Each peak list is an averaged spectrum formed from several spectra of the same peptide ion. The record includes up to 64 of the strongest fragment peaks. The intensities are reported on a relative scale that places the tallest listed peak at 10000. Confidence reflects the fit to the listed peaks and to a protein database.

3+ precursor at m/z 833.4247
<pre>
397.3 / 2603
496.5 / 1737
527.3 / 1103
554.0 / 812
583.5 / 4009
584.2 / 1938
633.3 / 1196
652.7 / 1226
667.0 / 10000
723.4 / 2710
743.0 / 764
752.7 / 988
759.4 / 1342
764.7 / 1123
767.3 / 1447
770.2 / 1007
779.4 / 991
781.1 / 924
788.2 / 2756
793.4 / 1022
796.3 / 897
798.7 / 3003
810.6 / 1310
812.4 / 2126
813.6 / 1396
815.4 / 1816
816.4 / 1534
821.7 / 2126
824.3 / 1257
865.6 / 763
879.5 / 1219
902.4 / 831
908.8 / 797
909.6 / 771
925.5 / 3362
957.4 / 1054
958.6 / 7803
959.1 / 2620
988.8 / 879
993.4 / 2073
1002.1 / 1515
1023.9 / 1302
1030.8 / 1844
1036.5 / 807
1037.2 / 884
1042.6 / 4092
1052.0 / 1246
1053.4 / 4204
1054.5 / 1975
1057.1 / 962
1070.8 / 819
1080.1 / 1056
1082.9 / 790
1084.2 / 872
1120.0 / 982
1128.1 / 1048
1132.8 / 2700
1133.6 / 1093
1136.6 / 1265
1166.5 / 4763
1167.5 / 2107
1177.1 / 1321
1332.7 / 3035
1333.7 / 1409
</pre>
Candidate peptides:
1. LLLVENYC[Carbamidomethyl]NNVIQDNLSVYSK (confident, 99%)
Elemental formula: C110H176N28O36S
Matched intensity: 57%
Taxon: Schizosaccharomyces pombe
Stretches of unproven order: E5-N6, Y7-N10, N15-L16, Y19-K21
Annotated peaks:
<pre>
397.3 / 2603 [y3]
496.5 / 1737 [y4]
527.3 / 1103 [y9²⁺]
554.0 / 812 [?]
583.5 / 4009 [y5]
584.2 / 1938 [y10²⁺]
633.3 / 1196 [y11²⁺]
652.7 / 1226 [?]
667.0 / 10000 [b11²⁺]
723.4 / 2710 [b12²⁺]
743.0 / 764 [?]
752.7 / 988 [?]
759.4 / 1342 [?]
764.7 / 1123 [?]
767.3 / 1447 [?]
770.2 / 1007 [?]
779.4 / 991 [?]
781.1 / 924 [?]
788.2 / 2756 [?]
793.4 / 1022 [y7-NH3]
796.3 / 897 [?]
798.7 / 3003 [?]
810.6 / 1310 [y7]
812.4 / 2126 [?]
813.6 / 1396 [?]
815.4 / 1816 [?]
816.4 / 1534 [?]
821.7 / 2126 [?]
824.3 / 1257 [?]
865.6 / 763 [?]
879.5 / 1219 [?]
902.4 / 831 [?]
908.8 / 797 [y15²⁺]
909.6 / 771 [?]
925.5 / 3362 [y8]
957.4 / 1054 [?]
958.6 / 7803 [b16²⁺]
959.1 / 2620 [?]
988.8 / 879 [?]
993.4 / 2073 [?]
1002.1 / 1515 [b17²⁺]
1023.9 / 1302 [?]
1030.8 / 1844 [y17²⁺]
1036.5 / 807 [y9-NH3]
1037.2 / 884 [?]
1042.6 / 4092 [b18-H2O²⁺]
1052.0 / 1246 [?]
1053.4 / 4204 [y9]
1054.5 / 1975 [y9+i]
1057.1 / 962 [?]
1070.8 / 819 [?]
1080.1 / 1056 [y18²⁺]
1082.9 / 790 [?]
1084.2 / 872 [?]
1120.0 / 982 [?]
1128.1 / 1048 [?]
1132.8 / 2700 [?]
1133.6 / 1093 [?]
1136.6 / 1265 [y19²⁺]
1166.5 / 4763 [y10]
1167.5 / 2107 [y10+i]
1177.1 / 1321 [?]
1332.7 / 3035 [b11]
1333.7 / 1409 [b11+i]
</pre>

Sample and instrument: The sample comes from Schizosaccharomyces pombe. Fragmentation mode: CID. Fragment tolerance: 0.5 m/z.